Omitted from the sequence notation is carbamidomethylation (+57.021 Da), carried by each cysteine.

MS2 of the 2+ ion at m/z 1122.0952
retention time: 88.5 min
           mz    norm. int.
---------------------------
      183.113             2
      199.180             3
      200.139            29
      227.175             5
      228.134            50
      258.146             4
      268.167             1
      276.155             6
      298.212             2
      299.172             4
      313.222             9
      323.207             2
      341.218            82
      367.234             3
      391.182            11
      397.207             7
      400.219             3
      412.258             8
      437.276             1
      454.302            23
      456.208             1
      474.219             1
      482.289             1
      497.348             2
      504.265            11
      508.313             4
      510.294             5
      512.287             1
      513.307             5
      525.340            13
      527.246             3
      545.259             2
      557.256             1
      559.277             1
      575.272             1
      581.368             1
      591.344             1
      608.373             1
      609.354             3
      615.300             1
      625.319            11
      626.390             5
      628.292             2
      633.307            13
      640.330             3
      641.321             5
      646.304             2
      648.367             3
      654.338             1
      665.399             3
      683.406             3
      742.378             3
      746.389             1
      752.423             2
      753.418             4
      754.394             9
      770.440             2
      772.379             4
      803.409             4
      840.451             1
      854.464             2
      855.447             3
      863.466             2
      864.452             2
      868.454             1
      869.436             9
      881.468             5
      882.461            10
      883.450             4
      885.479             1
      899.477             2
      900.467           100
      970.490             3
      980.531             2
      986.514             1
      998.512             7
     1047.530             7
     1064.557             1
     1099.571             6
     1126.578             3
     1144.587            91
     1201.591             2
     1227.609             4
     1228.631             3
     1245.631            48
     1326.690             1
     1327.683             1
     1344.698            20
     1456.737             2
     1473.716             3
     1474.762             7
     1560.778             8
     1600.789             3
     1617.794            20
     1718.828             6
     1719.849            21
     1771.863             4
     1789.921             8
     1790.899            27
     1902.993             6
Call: NILIATGSEVTPFPGLEIDEK
Confidence in the match: firm
Molecular formula: C101H163N23O34 | Theoretical neutral mass: 2242.1733 Da | Backbone bonds with an ion: 18 of 20 | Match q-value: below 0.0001
Ions assigned:
y(2) +EK 276.155
y(3) +D 391.182
y(4) +I 504.265
y(5) +E 633.307
y(6) +L 746.389
y(7) +G 803.409
y(8) +P 900.467
y(9) +F 1047.530
y(10) +P 1144.587
y(11) +T 1245.631
y(12) +V 1344.698
y(14) +SE 1560.778
y(15) +G 1617.794
y(16) +T 1718.828
y(18) +IA 1902.993
b(2) +NI 228.134
b(3) +L 341.218
b(4) +I 454.302
b(5) +A 525.340
b(6) +T 626.390
b(7) +G 683.406
b(8) +S 770.440
b(9) +E 899.477
y(2)-18 258.146
y(5)-18 615.300
y(8)-17 883.450
y(10)-18 1126.578
y(11)-18 1227.609
y(12)-17 1327.683
y(13)-17 1456.737
y(14)-17(2+) 772.379
y(15)-17 1600.789
y(17)-18 1771.863
b(3)-18 323.207
b(4)-17 437.276
b(5)-17 508.313
b(6)-18 608.373
b(6)-17 609.354
b(7)-18 665.399
b(8)-18 752.423
b(8)-17 753.418
b(9)-18 881.468
b(9)-17 882.461
b(10)-18 980.531
b(13)-17 1326.690
a(2) 200.139
a(3) 313.222
int. IL-28 199.180
int. IL 227.175
int. PGL 268.167
int. LIA 298.212
int. PGLE 397.207
int. PGLEI 510.294
int. PFPGL 512.287
int. PGLEID 625.319

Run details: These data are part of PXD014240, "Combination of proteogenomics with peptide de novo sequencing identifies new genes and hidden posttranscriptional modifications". The biological source of the sample is Sordaria macrospora. Enzymatic digestion was performed using trypsin.